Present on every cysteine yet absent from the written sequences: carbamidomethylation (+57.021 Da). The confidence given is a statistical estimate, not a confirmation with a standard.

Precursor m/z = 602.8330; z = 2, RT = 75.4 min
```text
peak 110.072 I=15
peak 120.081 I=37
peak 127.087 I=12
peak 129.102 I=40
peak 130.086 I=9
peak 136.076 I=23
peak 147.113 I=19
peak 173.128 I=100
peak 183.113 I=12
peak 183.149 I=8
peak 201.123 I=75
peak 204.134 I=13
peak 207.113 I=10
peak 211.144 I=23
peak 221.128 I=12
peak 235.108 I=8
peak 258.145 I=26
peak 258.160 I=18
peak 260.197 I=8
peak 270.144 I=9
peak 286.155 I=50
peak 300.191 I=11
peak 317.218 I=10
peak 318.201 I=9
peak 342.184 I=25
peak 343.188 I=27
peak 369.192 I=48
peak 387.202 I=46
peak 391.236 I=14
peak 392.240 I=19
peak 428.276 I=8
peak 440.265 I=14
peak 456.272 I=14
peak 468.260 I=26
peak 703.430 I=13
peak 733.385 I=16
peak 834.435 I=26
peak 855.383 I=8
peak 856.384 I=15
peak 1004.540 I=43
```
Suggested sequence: TVGLTGPFDAVK (confidence 0.99)
PTMs: none
Precursor mass error: +1.3 ppm
Intensity explained: 46%
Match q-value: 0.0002
Protein match: Probable sco1-involved in stabilization of cox1p and cox2p (A0A0F7SLH0)
Residues: 225-236
Taxon: Phaffia rhodozyma
Measured neutral mass: 1203.651 Da
Order taken from the database: T1-V2, G6-D9, A10-V11
What each peak is: immonium F (120.081) | y1-H2O+ (129.102) | y1-NH3+ (130.086) | y1+ (147.113) | a2+ (173.128) | b2-H2O+ (183.113) | b2+ (201.123) | b3+ (258.145) | y3-NH3+ (300.191) | y3+ (317.218) | y7+ (733.385) | y8+ (834.435) | y10+ (1004.540)

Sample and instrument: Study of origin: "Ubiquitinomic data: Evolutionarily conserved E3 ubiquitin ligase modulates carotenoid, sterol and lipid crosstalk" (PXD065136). The sample comes from Phaffia rhodozyma. Conditions of this sample: strain: CBS 6938; genotype: wild type; material: cells; time: 12 h culture; extract: K-ε-GG ubiquitin remnant peptide enrichment. Protease for the digest: trypsin. MS2 spectra: HCD, acquired on Q Exactive HF-X.